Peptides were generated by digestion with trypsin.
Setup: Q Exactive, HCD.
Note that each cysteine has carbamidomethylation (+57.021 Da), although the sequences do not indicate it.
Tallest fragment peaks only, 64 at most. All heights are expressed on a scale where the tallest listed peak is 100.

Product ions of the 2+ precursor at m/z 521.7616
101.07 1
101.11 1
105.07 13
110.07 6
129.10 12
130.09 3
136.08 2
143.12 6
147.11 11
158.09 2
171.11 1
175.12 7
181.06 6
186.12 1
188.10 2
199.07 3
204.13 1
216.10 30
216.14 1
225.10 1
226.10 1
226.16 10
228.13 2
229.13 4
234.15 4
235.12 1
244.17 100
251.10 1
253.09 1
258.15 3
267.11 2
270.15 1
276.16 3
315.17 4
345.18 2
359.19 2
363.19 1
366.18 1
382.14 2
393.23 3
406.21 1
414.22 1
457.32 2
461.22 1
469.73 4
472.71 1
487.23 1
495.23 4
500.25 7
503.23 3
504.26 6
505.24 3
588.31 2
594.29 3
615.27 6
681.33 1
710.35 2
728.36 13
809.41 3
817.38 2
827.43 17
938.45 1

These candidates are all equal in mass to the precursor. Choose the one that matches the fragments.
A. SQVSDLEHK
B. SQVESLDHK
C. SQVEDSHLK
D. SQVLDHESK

The peptide is SQVLDHESK (D). Count of matched b and y ions: 6 for A, 6 for B, 6 for C and 10 for D.

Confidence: 99%
Peak identities: y1 147.11, y2 234.15, y3 363.19, y4 500.25, y5 615.27, y6 728.36, y7 827.43, y7^2 414.22, b2 216.10, b3 315.17, y1-H2O 129.10, y1-NH3 130.09, y2-H2O 216.14, y3-H2O 345.18, y6-H2O 710.35, y8-NH3 938.45, y8-NH3^2 469.73, b2-NH3 199.07, a2 188.10, int. LDH 366.18, int. DHE 382.14, imm(Q) 101.07, imm(K) 101.11, imm(H) 110.07